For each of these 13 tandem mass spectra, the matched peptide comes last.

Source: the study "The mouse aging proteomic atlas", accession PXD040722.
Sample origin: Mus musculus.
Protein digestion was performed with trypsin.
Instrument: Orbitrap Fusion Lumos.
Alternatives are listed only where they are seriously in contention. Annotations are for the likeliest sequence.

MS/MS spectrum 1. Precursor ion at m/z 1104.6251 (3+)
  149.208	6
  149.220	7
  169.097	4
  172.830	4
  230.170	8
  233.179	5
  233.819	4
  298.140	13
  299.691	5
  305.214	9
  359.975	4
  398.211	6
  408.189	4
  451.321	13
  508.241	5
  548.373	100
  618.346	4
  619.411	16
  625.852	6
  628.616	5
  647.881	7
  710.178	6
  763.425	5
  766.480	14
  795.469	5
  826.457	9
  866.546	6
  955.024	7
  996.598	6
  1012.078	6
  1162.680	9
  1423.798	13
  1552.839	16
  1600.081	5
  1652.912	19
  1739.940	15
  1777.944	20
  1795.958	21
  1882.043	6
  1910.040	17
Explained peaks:
451.321,y1 +K[+304.2071]
548.373,y2 +P
619.411,y3 +A
766.480,y4 +F
1162.680,y8
647.881,b6++
1423.798,b7 +E
1552.839,b8 +E
826.457,b9++ +V
1795.958,b11 +SG
955.024,b12++ +L
1777.944,b11-H2O
169.097,PA internal
298.140,PAE internal
305.214,tag ion
Peptide call: [+304.2071]-K[+304.2071]EEIEGEEVSGLIQPAEVFAPK[+304.2071]
Reliability: 0.99
Error: +1.6 ppm
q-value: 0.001
Precursor neutral mass: 3310.853 Da

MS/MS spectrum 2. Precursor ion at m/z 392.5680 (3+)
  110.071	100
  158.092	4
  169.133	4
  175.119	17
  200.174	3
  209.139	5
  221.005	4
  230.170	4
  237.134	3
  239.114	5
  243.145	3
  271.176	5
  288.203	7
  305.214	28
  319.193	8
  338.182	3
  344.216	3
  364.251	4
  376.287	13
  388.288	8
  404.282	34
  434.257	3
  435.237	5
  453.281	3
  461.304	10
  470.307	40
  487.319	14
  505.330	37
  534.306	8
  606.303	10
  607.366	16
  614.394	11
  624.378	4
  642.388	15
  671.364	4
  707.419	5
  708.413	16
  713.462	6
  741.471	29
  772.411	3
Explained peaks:
175.119,y1 +R
288.203,y2 +I
435.237,y3 +M[+15.9949]
534.306,y4 +V
671.364,y5 +H
772.411,y6 +T
404.282,b1 +[+304.2071]-V
505.330,b2 +T
642.388,b3 +H
158.092,y1-NH3
271.176,y2-NH3
470.307,y4-CH4SO
607.366,y5-CH4SO
708.413,y6-CH4SO
487.319,b2-H2O
624.378,b3-H2O
376.287,a1
614.394,a3
209.139,HV-CO internal
237.134,HV internal
239.114,TH internal
338.182,THV internal
110.071,imm(H)
305.214,tag ion
Peptide call: [+304.2071]-VTHVM[+15.9949]IR
Reliability: 0.99
Error: +0.4 ppm
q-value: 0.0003
Precursor neutral mass: 1174.682 Da

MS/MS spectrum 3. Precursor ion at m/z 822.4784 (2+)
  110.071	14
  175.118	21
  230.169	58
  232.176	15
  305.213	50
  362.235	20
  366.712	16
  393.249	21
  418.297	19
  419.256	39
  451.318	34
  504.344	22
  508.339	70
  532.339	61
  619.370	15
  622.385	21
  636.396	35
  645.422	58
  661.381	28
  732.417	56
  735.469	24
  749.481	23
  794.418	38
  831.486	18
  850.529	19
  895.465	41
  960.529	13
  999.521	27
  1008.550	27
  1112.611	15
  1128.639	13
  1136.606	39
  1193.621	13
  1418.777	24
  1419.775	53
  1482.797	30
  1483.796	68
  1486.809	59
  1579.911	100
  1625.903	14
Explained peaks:
451.318,y1 +K[+304.2071]
508.339,y2 +G
636.396,y3 +Q
749.481,y4 +L
850.529,y5 +T
999.521,y6 +C[+45.9877]
1112.611,y7 +L
362.235,b1 +[+304.2071]-G
419.256,b2 +G
532.339,b3 +L
645.422,b4 +L
794.418,b5 +C[+45.9877]
895.465,b6 +T
1008.550,b7 +L
1136.606,b8 +Q
1193.621,b9 +G
619.370,y3-NH3
504.344,a3
305.213,tag ion
Peptide call: [+304.2071]-GGLLC[+45.9877]TLQGK[+304.2071]
Reliability: 0.90
Precursor neutral mass: 1642.942 Da

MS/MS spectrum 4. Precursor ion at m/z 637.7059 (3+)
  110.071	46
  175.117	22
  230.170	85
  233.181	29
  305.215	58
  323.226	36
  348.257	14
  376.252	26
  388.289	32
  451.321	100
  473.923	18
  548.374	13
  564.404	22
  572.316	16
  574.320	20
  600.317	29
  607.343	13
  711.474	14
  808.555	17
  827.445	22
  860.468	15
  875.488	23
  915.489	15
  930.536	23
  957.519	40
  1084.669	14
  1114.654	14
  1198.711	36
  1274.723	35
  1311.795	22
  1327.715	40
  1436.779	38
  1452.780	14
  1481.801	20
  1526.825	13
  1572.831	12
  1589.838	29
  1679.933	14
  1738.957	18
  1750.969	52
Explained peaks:
451.321,y1 +K[+304.2071]
600.317,y2 +C[+45.9877]
827.445,y4 +NL
376.252,b1 +[+304.2071]-A
808.555,b2 +K[+304.2071]
1084.669,b4 +FE
1198.711,b5 +N
1311.795,b6 +L
348.257,a1
305.215,tag ion
Peptide call: [+304.2071]-AK[+304.2071]FENLC[+45.9877]K[+304.2071]
Reliability: 0.90
Precursor neutral mass: 1910.096 Da

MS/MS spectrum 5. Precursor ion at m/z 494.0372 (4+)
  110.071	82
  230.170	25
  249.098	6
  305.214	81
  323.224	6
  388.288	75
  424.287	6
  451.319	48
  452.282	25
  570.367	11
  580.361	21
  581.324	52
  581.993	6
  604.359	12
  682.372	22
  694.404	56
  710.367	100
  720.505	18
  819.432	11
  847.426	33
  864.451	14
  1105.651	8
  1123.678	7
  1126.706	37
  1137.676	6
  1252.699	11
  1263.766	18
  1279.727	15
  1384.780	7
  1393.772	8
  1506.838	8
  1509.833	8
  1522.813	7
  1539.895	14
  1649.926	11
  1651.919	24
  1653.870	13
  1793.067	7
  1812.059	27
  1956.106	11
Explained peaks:
451.319,y1 +K[+304.2071]
580.361,y2 +E
694.404,y3 +N
1126.706,y4 +K[+304.2071]
1263.766,y5 +H
452.282,b1 +[+304.2071]-F
581.324,b2 +E
710.367,b3 +E
847.426,b4 +H
1279.727,b5 +K[+304.2071]
1393.772,b6 +N
1522.813,b7 +E
424.287,a1
682.372,a3
819.432,a4
570.367,HK[+304.2071] internal
110.071,imm(H)
305.214,tag ion
Peptide call: [+304.2071]-FEEHK[+304.2071]NEK[+304.2071]
Reliability: 0.99
Error: -0.1 ppm
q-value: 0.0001
Precursor neutral mass: 1972.120 Da

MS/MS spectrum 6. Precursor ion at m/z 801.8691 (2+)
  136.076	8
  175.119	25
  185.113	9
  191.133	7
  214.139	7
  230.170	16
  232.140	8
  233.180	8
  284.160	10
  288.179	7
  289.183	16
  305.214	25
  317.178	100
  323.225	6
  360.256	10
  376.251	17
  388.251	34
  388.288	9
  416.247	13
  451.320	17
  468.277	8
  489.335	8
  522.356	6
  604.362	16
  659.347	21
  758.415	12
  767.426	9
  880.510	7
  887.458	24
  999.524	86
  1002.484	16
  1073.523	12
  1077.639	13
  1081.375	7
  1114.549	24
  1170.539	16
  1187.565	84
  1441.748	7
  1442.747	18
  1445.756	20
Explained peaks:
451.320,y1 +K[+304.2071]
522.356,y2 +A
468.277,b1 +[+304.2071]-Y
1081.375,b6
136.076,imm(Y)
305.214,tag ion
Peptide call: [+304.2071]-YC[+45.9877]ADC[+45.9877]EAK[+304.2071]
Reliability: 0.90
Precursor neutral mass: 1601.724 Da

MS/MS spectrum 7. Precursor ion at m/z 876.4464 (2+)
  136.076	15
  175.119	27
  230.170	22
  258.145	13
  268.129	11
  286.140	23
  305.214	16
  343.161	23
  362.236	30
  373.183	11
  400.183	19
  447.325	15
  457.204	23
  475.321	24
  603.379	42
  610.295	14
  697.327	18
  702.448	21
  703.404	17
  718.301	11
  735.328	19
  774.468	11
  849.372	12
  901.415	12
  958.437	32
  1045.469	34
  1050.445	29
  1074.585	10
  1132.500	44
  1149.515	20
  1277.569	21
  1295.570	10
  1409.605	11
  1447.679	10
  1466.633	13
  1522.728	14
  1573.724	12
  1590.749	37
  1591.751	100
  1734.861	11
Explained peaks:
175.119,y1 +R
735.328,y7
849.372,y8 +N
1050.445,y10 +SN
1149.515,y11 +V
1277.569,y12 +Q
362.236,b1 +[+304.2071]-G
475.321,b2 +I
603.379,b3 +Q
702.448,b4 +V
1074.585,b8
718.301,y7-NH3
447.325,a2
258.145,LGS internal
305.214,tag ion
Peptide call: [+304.2071]-GIQVSNNGPC[+45.9877]LGSR
Reliability: 0.90
Precursor neutral mass: 1750.878 Da

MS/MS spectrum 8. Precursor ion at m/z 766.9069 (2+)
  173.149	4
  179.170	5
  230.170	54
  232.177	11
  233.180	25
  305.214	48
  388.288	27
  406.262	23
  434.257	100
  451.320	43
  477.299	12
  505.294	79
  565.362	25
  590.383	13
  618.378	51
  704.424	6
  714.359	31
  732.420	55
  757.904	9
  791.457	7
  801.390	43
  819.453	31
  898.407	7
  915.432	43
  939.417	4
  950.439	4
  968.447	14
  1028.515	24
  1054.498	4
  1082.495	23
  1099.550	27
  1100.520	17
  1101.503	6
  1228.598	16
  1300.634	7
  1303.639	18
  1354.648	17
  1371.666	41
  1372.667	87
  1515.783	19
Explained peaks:
451.320,y1 +K[+304.2071]
565.362,y2 +N
714.359,y3 +C[+45.9877]
801.390,y4 +S
915.432,y5 +N
1028.515,y6 +L
1099.550,y7 +A
434.257,b1 +[+304.2071]-E
505.294,b2 +A
618.378,b3 +L
732.420,b4 +N
819.453,b5 +S
968.447,b6 +C[+45.9877]
1082.495,b7 +N
898.407,y5-NH3
950.439,b6-H2O
406.262,a1
477.299,a2
590.383,a3
704.424,a4
791.457,a5
1054.498,a7
757.904,precursor-H2O++
305.214,tag ion
Peptide call: [+304.2071]-EALNSC[+45.9877]NK[+304.2071]
Reliability: 0.90
Precursor neutral mass: 1531.799 Da

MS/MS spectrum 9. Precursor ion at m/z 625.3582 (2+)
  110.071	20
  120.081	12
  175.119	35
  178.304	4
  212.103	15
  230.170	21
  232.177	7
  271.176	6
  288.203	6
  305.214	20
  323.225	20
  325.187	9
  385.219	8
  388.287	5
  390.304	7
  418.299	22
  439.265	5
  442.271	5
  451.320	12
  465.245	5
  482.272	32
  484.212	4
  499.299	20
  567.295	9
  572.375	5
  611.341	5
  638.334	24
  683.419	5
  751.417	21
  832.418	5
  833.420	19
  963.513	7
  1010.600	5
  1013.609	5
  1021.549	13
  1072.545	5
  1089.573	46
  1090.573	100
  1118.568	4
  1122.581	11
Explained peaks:
175.119,y1 +R
288.203,y2 +L
499.299,y4 +PN
683.419,y6 +AI
832.418,y7 +C[+45.9877]
418.299,b1 +[+304.2071]-L
567.295,b2 +C[+45.9877]
638.334,b3 +A
751.417,b4 +I
271.176,y2-NH3
385.219,y3-NH3
482.272,y4-NH3
390.304,a1
325.187,IPN internal
305.214,tag ion
Peptide call: [+304.2071]-LC[+45.9877]AIPNLR
Reliability: 0.90
Precursor neutral mass: 1248.702 Da

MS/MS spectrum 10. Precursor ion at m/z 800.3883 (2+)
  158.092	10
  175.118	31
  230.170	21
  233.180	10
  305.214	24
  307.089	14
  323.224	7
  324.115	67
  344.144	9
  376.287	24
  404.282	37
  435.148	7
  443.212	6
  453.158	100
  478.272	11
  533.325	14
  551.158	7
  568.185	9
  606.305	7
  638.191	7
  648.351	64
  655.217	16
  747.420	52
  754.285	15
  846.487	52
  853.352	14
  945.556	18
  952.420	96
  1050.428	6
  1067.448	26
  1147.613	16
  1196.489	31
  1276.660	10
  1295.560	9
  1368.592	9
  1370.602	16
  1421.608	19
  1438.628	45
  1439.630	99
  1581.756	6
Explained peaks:
175.118,y1 +R
324.115,y2 +C[+45.9877]
453.158,y3 +E
568.185,y4 +D
655.217,y5 +S
754.285,y6 +V
853.352,y7 +V
952.420,y8 +V
1067.448,y9 +D
1196.489,y10 +E
404.282,b1 +[+304.2071]-V
533.325,b2 +E
648.351,b3 +D
747.420,b4 +V
846.487,b5 +V
945.556,b6 +V
1147.613,b8 +SD
1276.660,b9 +E
158.092,y1-NH3
307.089,y2-NH3
435.148,y3-H2O
551.158,y4-NH3
638.191,y5-NH3
1050.428,y9-NH3
376.287,a1
344.144,EDV internal
443.212,EDVV internal
305.214,tag ion
Peptide call: [+304.2071]-VEDVVVSDEC[+45.9877]R
Reliability: 0.90
Precursor neutral mass: 1598.762 Da

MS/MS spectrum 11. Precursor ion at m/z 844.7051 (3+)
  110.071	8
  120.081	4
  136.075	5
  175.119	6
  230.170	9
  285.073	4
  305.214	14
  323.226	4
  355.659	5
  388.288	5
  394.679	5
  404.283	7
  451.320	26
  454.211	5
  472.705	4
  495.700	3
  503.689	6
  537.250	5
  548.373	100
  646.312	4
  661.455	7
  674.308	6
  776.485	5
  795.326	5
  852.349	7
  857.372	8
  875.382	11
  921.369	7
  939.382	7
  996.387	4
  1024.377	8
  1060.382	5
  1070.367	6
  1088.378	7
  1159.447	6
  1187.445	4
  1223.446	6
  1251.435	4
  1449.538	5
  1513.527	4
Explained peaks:
451.320,y1 +K[+304.2071]
548.373,y2 +P
661.455,y3 +L
776.485,y4 +D
454.211,b1 +[+304.2071]-C[+45.9877]
795.326,b4 +M[+15.9949]HG
852.349,b5 +G
939.382,b6 +S
1088.378,b7 +C[+45.9877]
1251.435,b8 +Y
1513.527,b10 +FD
537.250,b2-CH4SO
674.308,b3-CH4SO
875.382,b6-CH4SO
921.369,b6-H2O
1024.377,b7-CH4SO
1070.367,b7-H2O
1187.445,b8-CH4SO
1449.538,b10-CH4SO
1060.382,a7
1223.446,a8
110.071,imm(H)
120.081,imm(F)
136.075,imm(Y)
305.214,tag ion
Peptide call: [+304.2071]-C[+45.9877]M[+15.9949]HGGSC[+45.9877]YFDENDLPK[+304.2071]
Reliability: 0.90
Precursor neutral mass: 2531.093 Da

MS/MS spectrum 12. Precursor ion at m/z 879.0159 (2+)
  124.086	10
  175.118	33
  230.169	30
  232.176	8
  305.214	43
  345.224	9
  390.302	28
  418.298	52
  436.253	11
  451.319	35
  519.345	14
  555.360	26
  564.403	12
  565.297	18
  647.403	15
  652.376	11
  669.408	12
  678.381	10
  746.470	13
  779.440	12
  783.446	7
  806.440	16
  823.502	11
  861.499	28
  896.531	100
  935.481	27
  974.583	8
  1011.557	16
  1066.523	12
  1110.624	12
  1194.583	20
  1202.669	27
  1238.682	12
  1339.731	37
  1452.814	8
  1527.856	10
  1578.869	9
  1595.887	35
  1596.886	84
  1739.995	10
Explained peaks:
175.118,y1 +R
345.224,y3 +AV
555.360,y5 +PI
669.408,y6 +N
783.446,y7 +N
896.531,y8 +L
1011.557,y9 +D
1110.624,y10 +V
1238.682,y11 +Q
1339.731,y12 +T
418.298,b1 +[+304.2071]-L
519.345,b2 +T
647.403,b3 +Q
746.470,b4 +V
861.499,b5 +D
974.583,b6 +L
1202.669,b8 +NN
652.376,y6-NH3
390.302,a1
305.214,tag ion
Peptide call: [+304.2071]-LTQVDLNNPIAVR
Reliability: 0.99
Error: +0.3 ppm
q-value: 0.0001
Precursor neutral mass: 1756.017 Da

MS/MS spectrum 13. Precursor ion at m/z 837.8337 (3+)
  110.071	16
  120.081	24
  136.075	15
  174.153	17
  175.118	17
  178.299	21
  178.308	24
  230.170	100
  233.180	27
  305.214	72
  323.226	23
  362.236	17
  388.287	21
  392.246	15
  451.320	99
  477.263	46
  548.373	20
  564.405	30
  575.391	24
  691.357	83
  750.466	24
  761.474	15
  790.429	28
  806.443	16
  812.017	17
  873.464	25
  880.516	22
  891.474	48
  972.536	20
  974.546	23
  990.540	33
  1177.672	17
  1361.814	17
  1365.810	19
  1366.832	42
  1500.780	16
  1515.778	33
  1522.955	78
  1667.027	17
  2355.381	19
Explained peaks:
451.320,y1 +K[+304.2071]
564.405,y2 +L
750.466,y4 +GE
761.474,y8++
362.236,b1 +[+304.2071]-G
477.263,b2 +D
691.357,b4 +VD
790.429,b5 +V
891.474,b6 +T
990.540,b7 +V
974.546,b13++
873.464,b6-H2O
972.536,b7-H2O
305.214,tag ion
Peptide call: [+304.2071]-GDVDVTVPK[+304.2071]LEGELK[+304.2071]
Reliability: 0.99
Error: +0.6 ppm
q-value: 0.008
Precursor neutral mass: 2510.479 Da